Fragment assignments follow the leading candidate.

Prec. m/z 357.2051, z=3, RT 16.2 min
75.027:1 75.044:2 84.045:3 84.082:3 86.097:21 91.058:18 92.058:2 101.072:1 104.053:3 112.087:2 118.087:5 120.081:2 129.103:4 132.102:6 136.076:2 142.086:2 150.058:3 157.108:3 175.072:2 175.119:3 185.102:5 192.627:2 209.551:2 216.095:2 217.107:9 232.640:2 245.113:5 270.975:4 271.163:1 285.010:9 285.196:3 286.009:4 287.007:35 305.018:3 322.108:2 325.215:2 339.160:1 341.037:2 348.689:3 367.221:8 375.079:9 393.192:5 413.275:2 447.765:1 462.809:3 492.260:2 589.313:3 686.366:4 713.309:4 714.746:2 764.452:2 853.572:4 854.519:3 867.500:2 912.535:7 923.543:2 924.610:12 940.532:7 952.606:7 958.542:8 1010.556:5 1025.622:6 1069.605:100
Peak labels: y1 175.119, y3 393.192, y4 492.260, y5 589.313, y6 686.366, b2^2+ 157.108, b3^2+ 192.627, b7 764.452, b3-17 367.221, b4-17^2+ 232.640, parent 1069.605, immonium M 104.053, immonium R-17 112.087
Possible identities:
1) RRAPPVSMR: very likely, 90%
Chemical formula: C44H80N18O11S
Calculated mass: 1068.5975 Da
Precursor mass error: -3.7 ppm
Share of listed intensity explained: 36%
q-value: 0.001
From protein: C-X-C motif chemokine 14 (CXCL14, O95715)
Position in protein: 6-14
Species: Homo sapiens
Measured neutral mass: 1068.593 Da
Order taken from the database: none

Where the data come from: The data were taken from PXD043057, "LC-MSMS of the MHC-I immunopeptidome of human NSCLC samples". Biological source: Homo sapiens. The sample: material: lung tumor tissue; clinical group: non-small cell lung carcinoma; extract: MHC class I immunoprecipitation (W6/32), eluted peptides. The peptides were measured without protease digestion. The spectra were recorded on orbitrap.